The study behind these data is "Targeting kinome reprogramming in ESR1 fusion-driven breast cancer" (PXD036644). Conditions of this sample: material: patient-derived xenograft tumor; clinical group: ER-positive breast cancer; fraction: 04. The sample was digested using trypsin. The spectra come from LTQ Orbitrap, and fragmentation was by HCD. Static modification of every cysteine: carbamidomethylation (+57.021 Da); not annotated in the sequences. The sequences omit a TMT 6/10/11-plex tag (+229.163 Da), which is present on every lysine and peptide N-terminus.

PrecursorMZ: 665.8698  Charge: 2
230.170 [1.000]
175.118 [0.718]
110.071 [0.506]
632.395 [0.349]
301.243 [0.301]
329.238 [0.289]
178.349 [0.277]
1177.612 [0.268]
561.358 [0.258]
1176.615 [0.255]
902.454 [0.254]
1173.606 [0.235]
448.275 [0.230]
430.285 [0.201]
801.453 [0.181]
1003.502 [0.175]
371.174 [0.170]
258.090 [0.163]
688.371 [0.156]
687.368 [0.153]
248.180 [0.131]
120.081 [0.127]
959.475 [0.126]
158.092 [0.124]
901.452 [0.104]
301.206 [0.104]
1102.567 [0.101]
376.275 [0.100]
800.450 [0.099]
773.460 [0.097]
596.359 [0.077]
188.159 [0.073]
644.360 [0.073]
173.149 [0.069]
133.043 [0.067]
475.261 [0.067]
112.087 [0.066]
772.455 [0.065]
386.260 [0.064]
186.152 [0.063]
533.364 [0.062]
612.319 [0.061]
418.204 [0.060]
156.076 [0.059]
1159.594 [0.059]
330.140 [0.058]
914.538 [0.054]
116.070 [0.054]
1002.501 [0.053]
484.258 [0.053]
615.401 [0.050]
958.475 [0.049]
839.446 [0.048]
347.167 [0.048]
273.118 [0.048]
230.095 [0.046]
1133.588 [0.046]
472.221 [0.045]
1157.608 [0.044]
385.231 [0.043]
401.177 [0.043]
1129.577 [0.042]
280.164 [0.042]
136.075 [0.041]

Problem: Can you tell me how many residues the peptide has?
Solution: Number of residues: 10.

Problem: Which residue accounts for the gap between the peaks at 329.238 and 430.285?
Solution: Gap: 101.047 | Match: threonine (T) | Residue mass: 101.048

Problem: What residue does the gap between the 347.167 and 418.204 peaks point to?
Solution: The distance between the peaks is 71.037, which fits the residue mass of alanine (A), 71.037.

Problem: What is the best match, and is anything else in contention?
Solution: VTPCLLAGDR
Conf.: 0.99

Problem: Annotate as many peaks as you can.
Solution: 175.118 (y1 +R), 347.167 (y3 +GD), 418.204 (y4 +A), 901.452 (y8), 1002.501 (y9 +T), 329.238 (b1 +V), 430.285 (b2 +T), 687.368 (b4 +PC), 800.450 (b5 +L), 158.092 (y1-NH3), 273.118 (y2-NH3), 330.140 (y3-NH3), 401.177 (y4-NH3), 301.243 (a1), 772.455 (a5), 371.174 (internal-PCL), 472.221 (internal-TPCL), 484.258 (internal-PCLL), 612.319 (internal-PCLLAG), 112.087 (immonium R-NH3), 133.043 (immonium C(cam)), 230.170 (tag ion)

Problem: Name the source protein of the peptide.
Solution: Aminopeptidase B (RNPEP, Q9H4A4, Homo sapiens), residues 308 to 317; it is shared, with other genes numbering 1.

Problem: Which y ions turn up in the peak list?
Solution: y1, y3, y4, y8 and y9.